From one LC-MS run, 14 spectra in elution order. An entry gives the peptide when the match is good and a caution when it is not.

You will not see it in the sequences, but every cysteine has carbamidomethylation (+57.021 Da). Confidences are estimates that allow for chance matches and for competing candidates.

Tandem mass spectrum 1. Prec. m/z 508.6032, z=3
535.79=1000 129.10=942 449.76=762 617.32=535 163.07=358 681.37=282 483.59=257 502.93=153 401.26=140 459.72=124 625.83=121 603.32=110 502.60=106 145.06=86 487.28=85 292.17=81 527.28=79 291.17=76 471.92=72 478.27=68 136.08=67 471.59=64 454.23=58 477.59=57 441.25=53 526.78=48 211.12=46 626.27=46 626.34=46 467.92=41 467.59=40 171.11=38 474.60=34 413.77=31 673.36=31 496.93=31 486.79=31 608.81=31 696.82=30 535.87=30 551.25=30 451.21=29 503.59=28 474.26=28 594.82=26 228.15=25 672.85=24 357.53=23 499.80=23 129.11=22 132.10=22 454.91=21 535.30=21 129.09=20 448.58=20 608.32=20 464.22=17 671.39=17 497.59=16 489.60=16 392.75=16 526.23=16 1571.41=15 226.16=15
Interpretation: ARIKRTGDGN[Deamidated]YKSG
Estimated confidence: fairly confident, 90%
Modified residues: deamidation on N10
Theoretical neutral mass: 1522.7852 Da
Share of listed intensity explained: 59%
Taxon: Homo sapiens
Explained peaks: {"535.79": "b10(2+)", "449.76": "b8(2+)", "617.32": "b11(2+)", "163.07": "y2", "681.37": "b12(2+)", "502.93": "parent-NH3(3+)", "502.60": "parent-H2O(3+)", "145.06": "y2-H2O", "292.17": "YK internal", "527.28": "b10-NH3(2+)", "291.17": "y3", "136.08": "imm(Y)", "454.23": "y4", "441.25": "b8-NH3(2+)", "526.78": "b10-H2O(2+)", "211.12": "b2-NH3", "626.27": "y6", "673.36": "b12-NH3(2+) isotope", "608.81": "b11-NH3(2+)", "551.25": "y5-H2O", "228.15": "b2", "672.85": "b12-NH3(2+)", "129.11": "imm(R)"}

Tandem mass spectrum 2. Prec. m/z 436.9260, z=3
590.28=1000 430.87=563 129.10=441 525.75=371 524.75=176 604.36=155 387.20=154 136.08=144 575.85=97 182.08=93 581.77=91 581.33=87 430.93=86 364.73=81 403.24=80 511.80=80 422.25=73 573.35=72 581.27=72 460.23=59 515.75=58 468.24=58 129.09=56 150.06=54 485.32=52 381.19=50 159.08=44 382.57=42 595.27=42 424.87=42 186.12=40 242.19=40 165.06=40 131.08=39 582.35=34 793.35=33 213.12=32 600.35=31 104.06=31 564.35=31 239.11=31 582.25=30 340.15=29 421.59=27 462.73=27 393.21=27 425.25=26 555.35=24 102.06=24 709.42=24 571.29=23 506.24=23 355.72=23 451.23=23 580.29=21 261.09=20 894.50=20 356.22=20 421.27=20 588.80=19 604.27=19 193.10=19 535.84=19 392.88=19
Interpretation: TGKKNAKIKTGY
Estimated confidence: confident, 99%
Modified residues: none
Theoretical neutral mass: 1307.7561 Da
Share of listed intensity explained: 25%
Taxon: Homo sapiens
Explained peaks: {"604.36": "y11(2+)", "136.08": "imm(Y)", "575.85": "y10(2+)", "182.08": "y1", "581.33": "y5", "430.93": "parent-H2O(3+)", "364.73": "b7(2+)", "403.24": "y11(3+)", "511.80": "y9(2+)", "468.24": "y4", "485.32": "b9(2+)", "159.08": "b2", "582.35": "b6-H2O", "600.35": "b6", "564.35": "b11(2+)", "239.11": "y2", "340.15": "y3", "555.35": "b11-H2O(2+)", "709.42": "y6", "355.72": "b7-H2O(2+)", "894.50": "y8", "421.27": "b8(2+)", "535.84": "b10(2+)"}

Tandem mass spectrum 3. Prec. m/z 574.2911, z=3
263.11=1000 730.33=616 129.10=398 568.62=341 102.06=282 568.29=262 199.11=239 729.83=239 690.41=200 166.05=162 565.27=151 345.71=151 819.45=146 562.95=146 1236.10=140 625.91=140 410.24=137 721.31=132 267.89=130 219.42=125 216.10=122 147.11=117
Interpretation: KKEEEEEEASKVASK
Estimated confidence: fairly confident, 90%
Modified residues: none
Theoretical neutral mass: 1719.8527 Da
Share of listed intensity explained: 38%
Taxon: Homo sapiens
Explained peaks: {"129.10": "b2(2+)", "568.62": "parent-NH3(3+)", "102.06": "imm(E)", "568.29": "parent-H2O(3+)", "690.41": "y7", "345.71": "y7(2+)", "819.45": "y8", "410.24": "y8(2+)", "147.11": "y1"}

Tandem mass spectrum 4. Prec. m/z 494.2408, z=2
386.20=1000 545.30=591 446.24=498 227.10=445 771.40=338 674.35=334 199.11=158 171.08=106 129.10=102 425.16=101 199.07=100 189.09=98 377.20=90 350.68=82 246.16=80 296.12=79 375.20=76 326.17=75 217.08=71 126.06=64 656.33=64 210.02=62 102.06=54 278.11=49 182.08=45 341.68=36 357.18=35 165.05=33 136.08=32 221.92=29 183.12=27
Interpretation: ESPEVAERA
Estimated confidence: confident, 99%
Modified residues: none
Theoretical neutral mass: 986.4669 Da
Share of listed intensity explained: 86%
Taxon: Homo sapiens
Explained peaks: {"386.20": "y7(2+)", "545.30": "y5", "446.24": "y4", "227.10": "PE internal", "771.40": "y7", "674.35": "y6", "199.11": "PE-CO internal", "425.16": "b4-H2O", "199.07": "b2-H2O", "189.09": "a2", "377.20": "y7-H2O(2+)", "246.16": "y2", "296.12": "b3-H2O", "375.20": "y3", "326.17": "PEV internal", "217.08": "b2", "656.33": "y6-H2O", "102.06": "a1"}

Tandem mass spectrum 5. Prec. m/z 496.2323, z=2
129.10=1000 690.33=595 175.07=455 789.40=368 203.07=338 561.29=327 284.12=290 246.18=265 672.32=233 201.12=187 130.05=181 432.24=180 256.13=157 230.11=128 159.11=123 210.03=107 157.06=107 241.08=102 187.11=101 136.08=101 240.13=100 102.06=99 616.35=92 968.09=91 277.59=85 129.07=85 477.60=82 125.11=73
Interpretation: DSVEEGEKV
Estimated confidence: confident, 99%
Modified residues: none
Theoretical neutral mass: 990.4506 Da
Share of listed intensity explained: 53%
Taxon: Homo sapiens
Explained peaks: {"690.33": "y6", "175.07": "a2", "789.40": "y7", "203.07": "b2", "561.29": "y5", "284.12": "b3-H2O", "246.18": "y2", "672.32": "y6-H2O", "159.11": "SV-CO internal", "187.11": "SV internal", "102.06": "imm(E)"}

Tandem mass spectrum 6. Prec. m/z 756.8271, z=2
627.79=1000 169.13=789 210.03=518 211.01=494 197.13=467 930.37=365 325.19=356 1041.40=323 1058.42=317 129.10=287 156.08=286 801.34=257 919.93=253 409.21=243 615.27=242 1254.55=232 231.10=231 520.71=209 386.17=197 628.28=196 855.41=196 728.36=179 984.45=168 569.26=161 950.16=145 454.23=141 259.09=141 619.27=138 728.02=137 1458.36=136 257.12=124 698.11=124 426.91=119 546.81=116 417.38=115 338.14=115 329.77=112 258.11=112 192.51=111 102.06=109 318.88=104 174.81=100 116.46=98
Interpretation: EEPVQEDATQETH
Estimated confidence: confident, 99%
Modified residues: none
Theoretical neutral mass: 1511.6376 Da
Share of listed intensity explained: 61%
Taxon: Homo sapiens
Explained peaks: {"627.79": "y11(2+)", "169.13": "PV-CO internal", "197.13": "PV internal", "930.37": "y8", "325.19": "PVQ internal", "1041.40": "y9-NH3", "1058.42": "y9", "156.08": "y1", "801.34": "y7", "615.27": "y5", "1254.55": "y11", "231.10": "a2", "520.71": "y9-H2O(2+)", "386.17": "y3", "569.26": "PVQED internal", "454.23": "EPVQ internal", "259.09": "b2", "619.27": "y11-NH3(2+)", "257.12": "y2", "338.14": "b3-H2O", "258.11": "QE internal", "102.06": "a1"}

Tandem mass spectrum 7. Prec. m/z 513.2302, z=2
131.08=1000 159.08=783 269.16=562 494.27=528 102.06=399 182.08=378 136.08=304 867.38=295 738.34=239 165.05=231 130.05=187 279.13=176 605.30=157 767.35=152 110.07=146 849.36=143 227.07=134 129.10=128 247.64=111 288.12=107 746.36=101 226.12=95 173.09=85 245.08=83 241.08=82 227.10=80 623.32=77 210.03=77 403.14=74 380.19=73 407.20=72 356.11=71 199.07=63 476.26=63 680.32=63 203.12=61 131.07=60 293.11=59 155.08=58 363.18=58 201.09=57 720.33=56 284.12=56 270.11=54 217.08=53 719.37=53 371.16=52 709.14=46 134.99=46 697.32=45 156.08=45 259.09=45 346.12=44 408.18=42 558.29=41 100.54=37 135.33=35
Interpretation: SAEDEPQHL
Estimated confidence: confident, 99%
Modified residues: none
Theoretical neutral mass: 1024.4462 Da
Share of listed intensity explained: 65%
Taxon: Homo sapiens
Explained peaks: {"131.08": "a2", "159.08": "b2", "269.16": "y2", "494.27": "y4", "102.06": "imm(E)", "867.38": "y7", "738.34": "y6", "605.30": "y5-H2O", "110.07": "imm(H)", "849.36": "y7-H2O", "227.07": "ED-H2O internal", "247.64": "y4(2+)", "288.12": "b3", "226.12": "PQ internal", "173.09": "AE-CO internal", "245.08": "ED internal", "227.10": "EP internal", "623.32": "y5", "403.14": "b4", "380.19": "y3-NH3", "476.26": "y4-H2O", "363.18": "PQH internal", "201.09": "AE internal", "720.33": "y6-H2O", "270.11": "b3-H2O", "217.08": "ED-CO internal"}

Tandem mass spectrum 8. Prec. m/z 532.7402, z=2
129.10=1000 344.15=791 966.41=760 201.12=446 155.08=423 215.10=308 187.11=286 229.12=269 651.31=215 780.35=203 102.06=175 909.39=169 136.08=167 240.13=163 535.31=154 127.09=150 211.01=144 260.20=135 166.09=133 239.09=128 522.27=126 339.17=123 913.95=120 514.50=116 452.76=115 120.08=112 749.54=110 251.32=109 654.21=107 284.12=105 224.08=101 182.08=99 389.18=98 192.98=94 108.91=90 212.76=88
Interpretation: PGEEEERAF picked at isotope +1
Estimated confidence: confident, 99%
Modified residues: none
Theoretical neutral mass: 1062.4618 Da
Share of listed intensity explained: 32%
Taxon: Homo sapiens
Explained peaks: {"966.41": "y8", "155.08": "b2", "651.31": "y5", "780.35": "y6", "102.06": "imm(E)", "909.39": "y7", "127.09": "a2", "166.09": "y1", "522.27": "y4", "120.08": "imm(F)", "284.12": "b3"}

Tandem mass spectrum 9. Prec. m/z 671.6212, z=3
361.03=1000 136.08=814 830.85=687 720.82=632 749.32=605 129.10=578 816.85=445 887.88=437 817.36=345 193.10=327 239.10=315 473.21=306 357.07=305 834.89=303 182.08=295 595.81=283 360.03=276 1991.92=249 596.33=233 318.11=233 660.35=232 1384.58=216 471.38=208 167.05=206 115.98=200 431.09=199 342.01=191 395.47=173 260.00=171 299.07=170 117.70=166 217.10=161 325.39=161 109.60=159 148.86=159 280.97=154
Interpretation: RGGSDGYGSGR[Methyl]GFGDGYNGY
Estimated confidence: doubtful, 30%
Explained peaks: {"136.08": "imm(Y)", "830.85": "b17(2+)", "720.82": "b15(2+)", "749.32": "b16(2+)", "887.88": "b18(2+)", "239.10": "y2", "473.21": "b5", "182.08": "y1"}

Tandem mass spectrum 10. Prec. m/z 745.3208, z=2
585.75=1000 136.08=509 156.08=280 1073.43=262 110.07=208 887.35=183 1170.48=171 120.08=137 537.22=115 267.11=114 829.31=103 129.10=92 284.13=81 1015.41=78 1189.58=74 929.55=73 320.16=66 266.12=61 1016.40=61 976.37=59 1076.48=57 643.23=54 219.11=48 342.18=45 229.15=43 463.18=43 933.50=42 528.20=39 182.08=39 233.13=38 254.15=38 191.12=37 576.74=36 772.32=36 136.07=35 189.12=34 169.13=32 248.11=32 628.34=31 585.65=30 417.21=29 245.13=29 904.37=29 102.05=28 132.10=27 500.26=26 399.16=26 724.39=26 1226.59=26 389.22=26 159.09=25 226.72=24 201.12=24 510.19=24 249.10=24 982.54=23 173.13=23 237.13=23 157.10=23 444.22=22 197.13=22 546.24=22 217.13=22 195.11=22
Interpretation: VGYPPFWDEDQH
Estimated confidence: confident, 99%
Modified residues: none
Theoretical neutral mass: 1488.6310 Da
Share of listed intensity explained: 72%
Explained peaks: {"585.75": "y9(2+)", "136.08": "imm(Y)", "156.08": "y1", "1073.43": "y8", "110.07": "imm(H)", "1170.48": "y9", "120.08": "imm(F)", "537.22": "y8(2+)", "267.11": "y2-NH3", "829.31": "y6", "129.10": "a2", "284.13": "y2", "320.16": "b3", "266.12": "y2-H2O", "976.37": "y7", "643.23": "y5", "342.18": "PPF internal", "528.20": "y4", "576.74": "y9-H2O(2+)", "417.21": "b4", "245.13": "PF internal", "102.05": "imm(E)", "399.16": "y3", "389.22": "a4", "159.09": "imm(W)", "157.10": "b2", "546.24": "PFWD internal", "217.13": "PF-CO internal", "195.11": "PP internal"}

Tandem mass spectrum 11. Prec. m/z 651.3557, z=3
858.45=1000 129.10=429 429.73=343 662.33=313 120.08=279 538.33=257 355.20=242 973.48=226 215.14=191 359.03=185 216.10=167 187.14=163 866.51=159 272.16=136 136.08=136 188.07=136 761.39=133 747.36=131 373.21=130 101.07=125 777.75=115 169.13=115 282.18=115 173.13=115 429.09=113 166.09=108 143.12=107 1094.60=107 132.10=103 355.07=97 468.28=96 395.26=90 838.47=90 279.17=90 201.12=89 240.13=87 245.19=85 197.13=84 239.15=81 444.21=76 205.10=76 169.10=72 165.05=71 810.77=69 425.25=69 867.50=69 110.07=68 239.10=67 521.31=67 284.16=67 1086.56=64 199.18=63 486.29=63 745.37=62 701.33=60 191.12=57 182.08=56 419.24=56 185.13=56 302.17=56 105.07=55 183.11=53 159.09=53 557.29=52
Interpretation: KQPAIISQLDPVNERML
Estimated confidence: confident, 99%
Modified residues: none
Theoretical neutral mass: 1951.0561 Da
Share of listed intensity explained: 54%
Taxon: Homo sapiens
Explained peaks: {"858.45": "y7", "429.73": "y7(2+)", "662.33": "y5", "120.08": "b2-H2O(2+)", "538.33": "b5", "973.48": "y8", "216.10": "SQ internal", "866.51": "b8", "761.39": "y6", "101.07": "imm(Q)", "169.13": "PV-CO internal", "282.18": "PAI internal", "173.13": "IS-CO internal", "1094.60": "b10", "132.10": "y1", "395.26": "PAII internal", "201.12": "IS internal", "240.13": "b2-NH3", "197.13": "PV internal", "239.15": "b2-H2O", "444.21": "SQLD internal", "169.10": "b3-NH3(2+)", "425.25": "b4", "521.31": "b5-NH3", "1086.56": "y9", "419.24": "y3", "185.13": "AI internal", "183.11": "IS-H2O internal"}

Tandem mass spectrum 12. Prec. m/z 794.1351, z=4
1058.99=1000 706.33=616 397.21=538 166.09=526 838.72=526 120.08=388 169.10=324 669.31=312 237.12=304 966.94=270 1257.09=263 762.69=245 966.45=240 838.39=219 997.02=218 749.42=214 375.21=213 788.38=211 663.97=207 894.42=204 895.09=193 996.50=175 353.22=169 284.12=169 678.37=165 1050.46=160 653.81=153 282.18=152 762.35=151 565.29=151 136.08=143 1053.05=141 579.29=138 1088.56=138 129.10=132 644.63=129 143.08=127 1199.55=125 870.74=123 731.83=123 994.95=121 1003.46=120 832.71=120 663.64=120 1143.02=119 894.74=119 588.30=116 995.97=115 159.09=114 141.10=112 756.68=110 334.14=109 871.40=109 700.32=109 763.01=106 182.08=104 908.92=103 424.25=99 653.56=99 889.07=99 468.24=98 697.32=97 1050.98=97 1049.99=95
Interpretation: NNDKSRDYTRPDLPSGDGQPALDPAIAAAF picked at isotope +1
Estimated confidence: fairly confident, 90%
Modified residues: none
Theoretical neutral mass: 3171.5221 Da
Share of listed intensity explained: 67%
Taxon: Homo sapiens
Explained peaks: {"1058.99": "b19(2+)", "706.33": "b19(3+)", "397.21": "PALD internal", "166.09": "y1", "838.72": "b23(3+) isotope", "120.08": "imm(F)", "169.10": "PA internal", "237.12": "y2", "1257.09": "b23(2+)", "762.69": "b21(3+) isotope", "966.45": "b17(2+)", "838.39": "b23(3+)", "788.38": "b13(2+)", "663.97": "b18(3+) isotope", "894.42": "b25(3+)", "353.22": "PAIA internal", "284.12": "DPA internal", "1050.46": "b19-NH3(2+)", "282.18": "PAL internal", "762.35": "b21(3+)", "565.29": "PALDPA internal", "136.08": "imm(Y)", "644.63": "b17(3+)", "143.08": "AA internal", "1199.55": "b22(2+)", "870.74": "b24(3+)", "731.83": "b12(2+)", "994.95": "b18(2+)", "663.64": "b18(3+)", "1143.02": "b21(2+)", "141.10": "PA-CO internal", "871.40": "b15-H2O(2+)", "908.92": "b16(2+)", "424.25": "PAIAA internal", "1049.99": "b19-H2O(2+)"}

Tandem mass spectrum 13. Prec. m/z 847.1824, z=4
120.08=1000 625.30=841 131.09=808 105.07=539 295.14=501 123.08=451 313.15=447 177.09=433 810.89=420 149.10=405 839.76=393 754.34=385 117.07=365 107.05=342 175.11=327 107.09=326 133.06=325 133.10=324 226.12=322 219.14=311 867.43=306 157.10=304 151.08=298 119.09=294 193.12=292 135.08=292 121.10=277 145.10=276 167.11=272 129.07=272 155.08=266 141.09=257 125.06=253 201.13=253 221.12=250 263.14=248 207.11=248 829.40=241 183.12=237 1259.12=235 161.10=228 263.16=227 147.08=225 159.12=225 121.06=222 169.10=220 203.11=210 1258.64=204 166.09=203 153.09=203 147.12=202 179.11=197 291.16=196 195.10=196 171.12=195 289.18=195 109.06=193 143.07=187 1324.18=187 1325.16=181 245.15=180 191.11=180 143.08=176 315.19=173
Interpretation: GLGPYPRQHEADADLINAGKETVTILPGASFF picked at isotope +1
Estimated confidence: leaning, 65%
Not ruled out: GLGPYPRQHEADADLIN[Deamidated]AGKETVTILPGASFF, doubtful, 20%
The 1 Da shift has two readings: isotope or deamidation.
Taxon: Homo sapiens
Explained peaks for the first candidate: {"120.08": "imm(F)", "625.30": "y6", "313.15": "y2", "810.89": "b15(2+)", "754.34": "b14(2+)", "226.12": "PGA internal", "867.43": "b16(2+)", "1259.12": "b24-NH3(2+)", "1258.64": "y24(2+)", "166.09": "y1", "1324.18": "b25(2+)"}

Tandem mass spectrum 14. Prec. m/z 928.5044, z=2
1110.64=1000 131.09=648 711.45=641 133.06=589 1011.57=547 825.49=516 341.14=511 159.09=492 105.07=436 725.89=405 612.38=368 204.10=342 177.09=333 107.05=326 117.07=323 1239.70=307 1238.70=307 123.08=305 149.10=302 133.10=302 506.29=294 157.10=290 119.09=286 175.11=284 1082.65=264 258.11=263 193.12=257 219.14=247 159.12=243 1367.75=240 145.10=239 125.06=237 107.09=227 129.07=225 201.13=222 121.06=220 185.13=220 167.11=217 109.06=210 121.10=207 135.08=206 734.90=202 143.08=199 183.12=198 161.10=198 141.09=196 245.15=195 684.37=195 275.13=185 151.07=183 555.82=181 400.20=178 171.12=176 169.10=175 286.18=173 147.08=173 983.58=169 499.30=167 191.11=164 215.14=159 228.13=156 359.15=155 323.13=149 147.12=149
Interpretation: ARVTALVNWVQQ[Deamidated]TLAAN
Estimated confidence: leaning, 80%
Not ruled out: ARVTALVNWVQ[Deamidated]QTLAAN, doubtful, 20%
The peaks do not settle the modification site.
Taxon: Bos taurus
Explained peaks for the first candidate: {"1110.64": "b10", "711.45": "b7", "133.06": "y1", "1011.57": "b9", "825.49": "b8", "341.14": "QQ[Deamidated]T-H2O internal", "159.09": "imm(W)", "725.89": "b13-H2O(2+)", "612.38": "b6", "204.10": "y2", "1239.70": "b11 isotope", "1238.70": "b11", "506.29": "b9(2+)", "1082.65": "a10", "258.11": "y3-NH3", "1367.75": "b12", "734.90": "b13(2+)", "684.37": "b12(2+)", "275.13": "y3", "555.82": "b10(2+)", "400.20": "VNW internal", "286.18": "TAL internal", "983.58": "a9", "499.30": "b5", "359.15": "QQ[Deamidated]T internal"}

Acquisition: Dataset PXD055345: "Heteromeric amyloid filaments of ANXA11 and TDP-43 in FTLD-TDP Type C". Sample species: Homo sapiens. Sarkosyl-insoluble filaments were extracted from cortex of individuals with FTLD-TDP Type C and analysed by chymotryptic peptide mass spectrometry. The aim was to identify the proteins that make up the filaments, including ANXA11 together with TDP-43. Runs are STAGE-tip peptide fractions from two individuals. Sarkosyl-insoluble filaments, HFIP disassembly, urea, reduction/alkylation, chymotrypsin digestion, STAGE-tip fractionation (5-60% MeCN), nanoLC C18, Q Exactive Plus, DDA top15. The sample: material: prefrontal cortex, sarkosyl-insoluble filament extract; clinical group: FTLD-TDP type C; extract: sarkosyl-insoluble, chymotrypsin digest; fraction: 5. Protein cleavage by chymotrypsin. Which instrument and fragmentation? Q Exactive Plus and HCD.